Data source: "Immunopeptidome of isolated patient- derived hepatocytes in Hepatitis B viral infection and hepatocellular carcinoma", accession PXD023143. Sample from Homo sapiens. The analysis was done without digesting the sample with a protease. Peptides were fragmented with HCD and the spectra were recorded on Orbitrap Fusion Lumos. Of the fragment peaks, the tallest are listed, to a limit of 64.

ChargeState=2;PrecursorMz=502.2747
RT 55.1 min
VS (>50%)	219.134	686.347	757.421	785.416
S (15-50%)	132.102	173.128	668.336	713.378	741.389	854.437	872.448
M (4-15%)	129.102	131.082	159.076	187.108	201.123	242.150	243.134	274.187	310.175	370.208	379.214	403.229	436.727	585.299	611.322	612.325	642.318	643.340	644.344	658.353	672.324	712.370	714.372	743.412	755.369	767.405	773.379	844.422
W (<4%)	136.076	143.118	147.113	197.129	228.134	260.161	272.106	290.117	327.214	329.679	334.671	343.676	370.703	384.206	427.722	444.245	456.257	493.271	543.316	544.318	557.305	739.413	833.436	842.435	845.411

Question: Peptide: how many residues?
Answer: 9 residues long.

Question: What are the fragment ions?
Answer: y1 +L = 132.10, y2 +S = 219.13, y7 = 833.44, b3 +GIR = 327.21, b4 +E = 456.26, b5 +E = 585.30, b6 +T = 686.35, b6²⁺ = 343.68, b7 +V = 785.42, b8 +S = 872.45, b8²⁺ = 436.73, y2-H2O = 201.12, b6-H2O = 668.34, b6-H2O²⁺ = 334.67, b7-H2O = 767.41, b7-H2O²⁺ = 384.21, b8-H2O = 854.44, b8-H2O²⁺ = 427.72, a2 = 143.12, a5 = 557.31, a6 = 658.35, a7 = 757.42, precursor-H2O²⁺ = 493.27, internal VS = 187.11

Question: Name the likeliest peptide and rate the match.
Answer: GIREETVSL (prob. 99%)

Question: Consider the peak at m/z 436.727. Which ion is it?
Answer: m/z 436.727 = b8²⁺; the first 8 residues (GIREETVS), charge 2+.

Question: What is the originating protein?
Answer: Proteasome subunit beta type-1 (PSMB1, P20618), residues 230 to 238.